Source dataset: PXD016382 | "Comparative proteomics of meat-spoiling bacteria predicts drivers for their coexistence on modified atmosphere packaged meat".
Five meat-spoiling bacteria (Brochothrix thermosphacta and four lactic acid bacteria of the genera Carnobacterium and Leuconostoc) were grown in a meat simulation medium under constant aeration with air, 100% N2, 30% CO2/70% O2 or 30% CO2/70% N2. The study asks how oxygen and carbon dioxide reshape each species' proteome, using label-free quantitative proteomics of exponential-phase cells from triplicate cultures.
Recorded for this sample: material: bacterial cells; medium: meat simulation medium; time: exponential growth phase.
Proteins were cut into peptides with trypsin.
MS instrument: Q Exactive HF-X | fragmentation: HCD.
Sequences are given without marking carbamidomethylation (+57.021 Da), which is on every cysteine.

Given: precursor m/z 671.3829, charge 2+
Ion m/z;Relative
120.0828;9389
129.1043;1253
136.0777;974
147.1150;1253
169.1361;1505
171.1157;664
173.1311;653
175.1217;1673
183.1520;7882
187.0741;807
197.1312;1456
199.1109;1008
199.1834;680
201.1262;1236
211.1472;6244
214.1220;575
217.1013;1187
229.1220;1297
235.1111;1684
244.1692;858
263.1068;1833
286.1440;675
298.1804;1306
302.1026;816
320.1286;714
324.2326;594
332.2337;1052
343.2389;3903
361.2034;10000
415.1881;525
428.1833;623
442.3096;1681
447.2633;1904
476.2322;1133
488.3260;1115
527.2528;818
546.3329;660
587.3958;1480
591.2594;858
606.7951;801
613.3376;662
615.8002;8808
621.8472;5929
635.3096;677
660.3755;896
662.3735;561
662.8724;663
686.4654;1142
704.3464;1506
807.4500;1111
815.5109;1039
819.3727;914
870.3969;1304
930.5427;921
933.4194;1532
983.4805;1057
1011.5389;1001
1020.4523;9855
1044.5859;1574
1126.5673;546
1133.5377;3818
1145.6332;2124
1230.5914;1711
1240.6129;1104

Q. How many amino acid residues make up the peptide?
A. 12 residues long.

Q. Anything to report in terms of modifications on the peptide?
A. Nope.

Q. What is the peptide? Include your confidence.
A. VPTNDEVVSILR - secure, 99%

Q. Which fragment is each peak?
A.
- 169.1361: a(2)+
- 175.1217: y(1)+
- 197.1312: b(2)+
- 298.1804: b(3)+
- 488.3260: y(4)+
- 527.2528: b(5)+
- 587.3958: y(5)+
- 613.3376: y(11)-NH3++
- 621.8472: y(11)++
- 662.3735: prec-H2O++
- 662.8724: prec-NH3++
- 686.4654: y(6)+
- 815.5109: y(7)+
- 930.5427: y(8)+
- 1044.5859: y(9)+
- 1145.6332: y(10)+